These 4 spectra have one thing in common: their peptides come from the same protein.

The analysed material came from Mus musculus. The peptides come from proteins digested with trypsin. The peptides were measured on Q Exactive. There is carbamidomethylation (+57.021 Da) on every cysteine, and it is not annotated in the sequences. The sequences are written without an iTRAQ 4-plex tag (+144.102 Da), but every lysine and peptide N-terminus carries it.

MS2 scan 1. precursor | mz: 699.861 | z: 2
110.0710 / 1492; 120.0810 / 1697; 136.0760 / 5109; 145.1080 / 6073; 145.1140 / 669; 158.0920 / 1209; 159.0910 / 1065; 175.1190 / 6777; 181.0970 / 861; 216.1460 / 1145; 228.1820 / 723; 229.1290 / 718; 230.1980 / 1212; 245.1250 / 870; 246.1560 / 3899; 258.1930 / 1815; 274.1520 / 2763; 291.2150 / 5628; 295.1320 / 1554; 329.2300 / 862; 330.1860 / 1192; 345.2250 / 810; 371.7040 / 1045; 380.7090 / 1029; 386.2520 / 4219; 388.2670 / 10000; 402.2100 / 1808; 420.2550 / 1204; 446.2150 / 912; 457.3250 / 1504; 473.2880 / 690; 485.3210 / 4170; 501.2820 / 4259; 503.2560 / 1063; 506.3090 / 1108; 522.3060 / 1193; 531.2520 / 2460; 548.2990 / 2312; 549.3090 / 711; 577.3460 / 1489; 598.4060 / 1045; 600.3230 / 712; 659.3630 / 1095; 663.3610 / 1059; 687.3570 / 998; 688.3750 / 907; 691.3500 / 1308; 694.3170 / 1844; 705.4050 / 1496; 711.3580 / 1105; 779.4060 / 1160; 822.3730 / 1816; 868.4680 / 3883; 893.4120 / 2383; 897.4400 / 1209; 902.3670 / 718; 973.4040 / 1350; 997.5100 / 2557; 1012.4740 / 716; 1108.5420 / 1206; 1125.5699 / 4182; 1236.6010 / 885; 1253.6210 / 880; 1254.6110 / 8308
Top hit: EQEYQAFLAR (prob. 0.99)
Ions assigned:
175.1190  y1
145.1080  cleaved tag
136.0760  immonium Y
1125.5699  y9
246.1560  y2
868.4680  y7
274.1520  b1
997.5100  y8
531.2520  b3
893.4120  b6
694.3170  b4
822.3730  b5
402.2100  b2
120.0810  immonium F
705.4050  y6
577.3460  y5
691.3500  precursor-NH3++
158.0920  y1-NH3
1108.5420  y9-NH3
506.3090  y4
503.2560  a3
688.3750  y6-NH3
229.1290  y2-NH3

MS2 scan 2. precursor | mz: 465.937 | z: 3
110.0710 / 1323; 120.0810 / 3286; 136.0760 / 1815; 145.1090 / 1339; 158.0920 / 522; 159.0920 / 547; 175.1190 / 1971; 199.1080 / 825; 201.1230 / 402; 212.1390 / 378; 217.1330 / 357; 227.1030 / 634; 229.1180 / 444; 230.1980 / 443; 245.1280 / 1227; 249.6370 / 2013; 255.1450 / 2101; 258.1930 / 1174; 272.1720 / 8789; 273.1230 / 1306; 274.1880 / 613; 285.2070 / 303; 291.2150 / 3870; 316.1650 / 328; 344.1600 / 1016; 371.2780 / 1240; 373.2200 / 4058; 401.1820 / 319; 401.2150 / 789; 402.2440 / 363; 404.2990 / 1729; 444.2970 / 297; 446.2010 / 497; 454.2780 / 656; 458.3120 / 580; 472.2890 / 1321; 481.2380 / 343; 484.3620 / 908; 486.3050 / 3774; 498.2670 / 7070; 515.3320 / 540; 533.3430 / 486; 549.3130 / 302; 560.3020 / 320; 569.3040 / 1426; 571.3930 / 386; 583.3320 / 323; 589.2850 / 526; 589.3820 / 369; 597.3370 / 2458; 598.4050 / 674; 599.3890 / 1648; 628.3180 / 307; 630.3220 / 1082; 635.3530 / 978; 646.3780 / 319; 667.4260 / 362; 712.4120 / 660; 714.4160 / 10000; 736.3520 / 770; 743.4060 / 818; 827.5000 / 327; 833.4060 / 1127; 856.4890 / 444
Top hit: LDLLDLAPEPR (prob. 0.99)
Ions assigned:
714.4160  b5
272.1720  y2
498.2670  y4
373.2200  b2
486.3050  b3
255.1450  y2-NH3
249.6370  y4++
175.1190  y1
599.3890  b4
569.3040  y5
145.1090  cleaved tag
258.1930  b1
199.1080  internal-PE-CO
401.2150  y3
227.1030  internal-PE
458.3120  a3
158.0920  y1-NH3
229.1180  internal-DL
230.1980  a1
201.1230  internal-DL-CO
571.3930  a4
481.2380  y4-NH3
827.5000  b6

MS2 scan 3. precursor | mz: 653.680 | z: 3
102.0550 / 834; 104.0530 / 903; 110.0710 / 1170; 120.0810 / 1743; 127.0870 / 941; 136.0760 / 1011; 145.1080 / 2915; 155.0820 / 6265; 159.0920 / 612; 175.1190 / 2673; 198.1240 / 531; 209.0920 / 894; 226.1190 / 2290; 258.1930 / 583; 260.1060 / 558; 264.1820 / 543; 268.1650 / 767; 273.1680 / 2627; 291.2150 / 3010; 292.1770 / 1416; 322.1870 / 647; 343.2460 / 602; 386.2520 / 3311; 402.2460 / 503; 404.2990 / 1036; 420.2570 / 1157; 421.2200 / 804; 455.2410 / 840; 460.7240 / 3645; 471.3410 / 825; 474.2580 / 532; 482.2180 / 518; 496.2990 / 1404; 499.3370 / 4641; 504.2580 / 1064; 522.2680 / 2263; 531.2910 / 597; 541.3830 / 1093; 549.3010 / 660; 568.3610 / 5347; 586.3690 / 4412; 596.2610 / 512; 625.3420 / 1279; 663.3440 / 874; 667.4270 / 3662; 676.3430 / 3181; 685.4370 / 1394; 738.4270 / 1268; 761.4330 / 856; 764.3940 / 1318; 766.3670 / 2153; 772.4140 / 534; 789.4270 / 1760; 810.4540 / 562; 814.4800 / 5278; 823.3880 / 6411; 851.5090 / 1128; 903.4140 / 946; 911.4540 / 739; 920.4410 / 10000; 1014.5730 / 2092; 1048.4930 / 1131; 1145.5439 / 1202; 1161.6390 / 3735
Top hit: QLLSVEPGAPGLGNCFR (prob. 0.99)
Ions assigned:
920.4410  y8
823.3880  y7
155.0820  internal-PG
568.3610  b4-H2O
814.4800  b6
499.3370  b3
586.3690  b4
667.4270  b5-H2O
460.7240  y8++
386.2520  b2
145.1080  cleaved tag
175.1190  y1
273.1680  b1
226.1190  internal-PGA
766.3670  y6
120.0810  immonium F
685.4370  b5
1145.5439  y11
1048.4930  y10
903.4140  y8-NH3
127.0870  internal-PG-CO
102.0550  immonium E
471.3410  a3
268.1650  internal-PGL
322.1870  y2
482.2180  y3
596.2610  y4

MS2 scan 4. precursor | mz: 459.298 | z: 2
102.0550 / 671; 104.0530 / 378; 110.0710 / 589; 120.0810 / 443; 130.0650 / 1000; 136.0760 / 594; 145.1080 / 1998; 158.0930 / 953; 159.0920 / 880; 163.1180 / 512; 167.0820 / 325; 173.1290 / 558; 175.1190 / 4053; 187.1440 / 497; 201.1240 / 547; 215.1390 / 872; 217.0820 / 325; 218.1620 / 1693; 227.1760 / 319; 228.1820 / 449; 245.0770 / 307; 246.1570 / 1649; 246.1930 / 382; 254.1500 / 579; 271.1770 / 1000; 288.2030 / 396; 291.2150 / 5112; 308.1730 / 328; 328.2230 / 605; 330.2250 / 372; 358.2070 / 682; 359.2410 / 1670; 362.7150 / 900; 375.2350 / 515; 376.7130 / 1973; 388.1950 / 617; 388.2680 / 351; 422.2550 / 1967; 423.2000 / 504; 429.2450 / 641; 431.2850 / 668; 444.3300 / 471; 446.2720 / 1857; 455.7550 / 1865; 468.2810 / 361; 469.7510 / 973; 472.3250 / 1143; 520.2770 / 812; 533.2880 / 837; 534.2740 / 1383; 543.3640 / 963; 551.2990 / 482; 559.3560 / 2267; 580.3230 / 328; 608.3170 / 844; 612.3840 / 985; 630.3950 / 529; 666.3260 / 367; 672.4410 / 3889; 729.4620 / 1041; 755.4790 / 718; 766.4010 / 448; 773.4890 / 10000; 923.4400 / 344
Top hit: TLIASIR (prob. 0.99)
Ions assigned:
175.1190  y1
672.4410  y6
559.3560  y5
145.1080  cleaved tag
446.2720  y4
218.1620  a1
359.2410  b2
246.1570  b1
472.3250  b3
271.1770  y2-NH3
612.3840  b5-H2O
543.3640  b4
158.0930  y1-NH3
358.2070  y3-NH3
429.2450  y4-NH3
630.3950  b5
375.2350  y3
444.3300  a3
288.2030  y2

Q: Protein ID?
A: Beta-1,4 N-acetylgalactosaminyltransferase 1 (B4galnt1, Q09200).

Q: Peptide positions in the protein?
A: LDLLDLAPEPR (49-59), EQEYQAFLAR (119-128), TLIASIR (294-300), QLLSVEPGAPGLGNCFR (398-414).

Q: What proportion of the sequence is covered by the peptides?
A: Coverage by residue: 45 of 533 (8%).